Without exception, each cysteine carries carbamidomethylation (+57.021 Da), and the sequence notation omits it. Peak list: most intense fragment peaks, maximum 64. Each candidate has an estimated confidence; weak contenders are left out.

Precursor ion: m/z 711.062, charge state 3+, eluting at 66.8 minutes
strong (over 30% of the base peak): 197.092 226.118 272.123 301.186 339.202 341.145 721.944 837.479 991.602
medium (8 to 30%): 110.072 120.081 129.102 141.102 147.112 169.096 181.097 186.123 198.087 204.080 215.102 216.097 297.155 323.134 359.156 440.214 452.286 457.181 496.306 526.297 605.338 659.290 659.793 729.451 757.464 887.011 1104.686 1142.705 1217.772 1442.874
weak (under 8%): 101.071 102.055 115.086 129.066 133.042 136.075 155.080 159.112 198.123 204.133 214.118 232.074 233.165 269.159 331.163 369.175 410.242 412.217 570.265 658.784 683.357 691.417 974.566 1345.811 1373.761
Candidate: (+42.01)-TAGSVCAPQIIPLRVPQPGK [99%]
Mods: acetylation on the N-terminus
Calculated mass: 2130.1619 Da
Matched intensity: 81%
Measured neutral mass: 2130.164 Da
Order not shown by the fragments: T1-A2, P8-Q9, P12-V15, P16-Q17
Ion assignments: 101.071 (imm(Q)); 129.066 (internal-AG); 129.102 (y1-H2O); 133.042 (imm(C(cam))); 141.102 (internal-AP-CO); 147.112 (y1); 155.080 (internal-PG); 169.096 (internal-AP); 186.123 (y2-H2O); 197.092 (b2-H2O); 198.087 (internal-AGS-H2O); 198.123 (internal-PQ-CO); 204.080 (internal-CA-CO); 204.133 (y2); 215.102 (b2); 216.097 (internal-AGS); 226.118 (internal-PQ); 232.074 (internal-CA); 272.123 (b3); 297.155 (internal-APQ); 301.186 (y3); 331.163 (a4); 339.202 (internal-PQI); 341.145 (b4-H2O); 359.156 (b4); 410.242 (internal-APQI); 412.217 (y4-NH3); 440.214 (b5-H2O); 452.286 (internal-PQII); 457.181 (internal-CAPQ); 496.306 (y9(2+)); 526.297 (y5); 691.417 (internal-PLRVPQ); 721.944 (y13(2+)); 757.464 (y14(2+)); 837.479 (y15(2+)); 887.011 (y16(2+)); 991.602 (y9); 1104.686 (y10); 1217.772 (y11); 1442.874 (y13)

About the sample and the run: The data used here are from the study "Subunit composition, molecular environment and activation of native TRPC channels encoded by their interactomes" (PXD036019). Species in the dataset: Mus musculus and Rattus norvegicus. Sample conditions: material: brain plasma membrane-enriched fraction; genotype: TRPC1 knockout; treatment: affinity purification with anti-TRPC1 antibodies (1A+1B); extract: solubilised in ComplexioLyte CL-91. The digest was prepared with trypsin.